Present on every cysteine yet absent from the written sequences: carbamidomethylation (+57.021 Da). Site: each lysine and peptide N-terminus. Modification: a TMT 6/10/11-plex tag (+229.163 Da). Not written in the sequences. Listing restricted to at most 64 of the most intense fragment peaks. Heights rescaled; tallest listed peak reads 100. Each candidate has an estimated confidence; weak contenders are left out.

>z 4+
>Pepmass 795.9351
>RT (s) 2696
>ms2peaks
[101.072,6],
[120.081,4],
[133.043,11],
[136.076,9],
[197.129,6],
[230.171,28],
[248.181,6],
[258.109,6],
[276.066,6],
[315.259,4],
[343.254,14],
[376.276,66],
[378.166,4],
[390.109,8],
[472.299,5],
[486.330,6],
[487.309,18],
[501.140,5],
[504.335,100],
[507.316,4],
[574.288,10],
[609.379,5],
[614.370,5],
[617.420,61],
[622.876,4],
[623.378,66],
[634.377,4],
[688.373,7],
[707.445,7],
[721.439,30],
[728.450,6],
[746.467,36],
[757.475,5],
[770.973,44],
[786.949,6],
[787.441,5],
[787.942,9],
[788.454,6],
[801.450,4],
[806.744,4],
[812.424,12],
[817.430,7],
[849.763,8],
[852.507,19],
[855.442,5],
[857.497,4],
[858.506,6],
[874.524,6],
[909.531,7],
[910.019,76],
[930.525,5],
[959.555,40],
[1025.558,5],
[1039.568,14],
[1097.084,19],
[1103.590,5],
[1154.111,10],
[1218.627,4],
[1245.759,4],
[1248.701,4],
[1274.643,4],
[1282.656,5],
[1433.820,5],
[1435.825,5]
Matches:
- IESELSKPVVYDVCDNQEIQK | firm, 99%
Calculated monoisotopic mass: 3179.6993 Da
Intensity explained: 82%
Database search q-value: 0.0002
Species: Rattus norvegicus
Fragment assignments: 101.072 [immonium Q]; 133.043 [immonium C(cam)]; 136.076 [immonium Y]; 197.129 [int(PV)]; 230.171 [tag ion]; 258.109 [int(QE)]; 276.066 [int(CD)]; 315.259 [a1]; 343.254 [b1]; 376.276 [y1]; 378.166 [int(VYD)]; 390.109 [int(CDN)]; 472.299 [b2]; 487.309 [y2-NH3]; 504.335 [y2]; 574.288 [int(PVVYD)]; 614.370 [b7-H2O++]; 617.420 [y3]; 623.378 [b7++]; 688.373 [b4]; 721.439 [b9++]; 728.450 [y4-H2O]; 746.467 [y4]; 770.973 [b10++]; 852.507 [b11++]; 857.497 [y5-NH3]; 874.524 [y5]; 910.019 [b12++]; 959.555 [b13++]; 1039.568 [b14++]; 1097.084 [b15++]; 1103.590 [y7]; 1154.111 [b16++]; 1245.759 [b7]; 1282.656 [b18++]

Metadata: Sample organism: Rattus norvegicus. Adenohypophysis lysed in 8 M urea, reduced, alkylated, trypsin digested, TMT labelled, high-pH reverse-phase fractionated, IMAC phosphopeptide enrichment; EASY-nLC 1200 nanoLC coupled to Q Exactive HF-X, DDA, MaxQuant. Sample details: material: adenohypophysis; multiplexed conditions: negative control and GnRH (gonadorelin) treated. Digestion: trypsin. The peptide ions were fragmented by HCD.